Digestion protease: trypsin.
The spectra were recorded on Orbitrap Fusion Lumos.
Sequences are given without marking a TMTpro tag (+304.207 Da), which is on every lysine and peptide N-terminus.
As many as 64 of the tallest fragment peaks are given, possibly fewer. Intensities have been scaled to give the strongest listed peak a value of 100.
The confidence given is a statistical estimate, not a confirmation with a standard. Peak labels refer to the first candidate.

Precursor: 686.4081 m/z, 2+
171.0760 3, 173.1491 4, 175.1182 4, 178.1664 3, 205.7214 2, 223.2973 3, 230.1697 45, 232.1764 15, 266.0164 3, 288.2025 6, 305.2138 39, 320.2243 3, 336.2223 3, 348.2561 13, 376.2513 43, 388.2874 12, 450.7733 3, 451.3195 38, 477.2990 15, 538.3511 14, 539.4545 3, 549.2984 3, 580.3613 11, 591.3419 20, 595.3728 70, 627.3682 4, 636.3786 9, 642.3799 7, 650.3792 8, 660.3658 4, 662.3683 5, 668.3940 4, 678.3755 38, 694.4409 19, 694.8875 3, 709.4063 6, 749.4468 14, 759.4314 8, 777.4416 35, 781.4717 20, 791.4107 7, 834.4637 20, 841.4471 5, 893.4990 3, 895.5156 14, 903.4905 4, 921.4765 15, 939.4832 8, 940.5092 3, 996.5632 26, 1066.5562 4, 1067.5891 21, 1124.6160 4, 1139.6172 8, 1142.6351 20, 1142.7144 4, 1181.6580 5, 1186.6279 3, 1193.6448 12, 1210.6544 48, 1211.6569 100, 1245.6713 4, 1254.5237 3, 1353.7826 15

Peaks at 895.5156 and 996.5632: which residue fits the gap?
Gap: 101.0476 | Match: threonine (T) | Residue mass: 101.0477

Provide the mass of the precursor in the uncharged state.
Neutral mass = 2 × (m/z − 1.00728) = 1370.802 Da.

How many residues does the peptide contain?
It contains 8 residues.

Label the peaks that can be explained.
tag ion 305.2138, a1+ 348.2561, b1+ 376.2513, y1+ 451.3195, b2+ 477.2990, y2+ 538.3511, b3+ 591.3419, y3+ 595.3728, a4+ 650.3792, b4-H2O+ 660.3658, b4+ 678.3755, y4+ 694.4409, a5+ 749.4468, b5-H2O+ 759.4314, b5+ 777.4416, y5+ 781.4717, b6+ 834.4637, y6+ 895.5156, b7-H2O+ 903.4905, y7+ 996.5632

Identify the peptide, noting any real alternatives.
ATNSVGSK
Posterior probability: 99%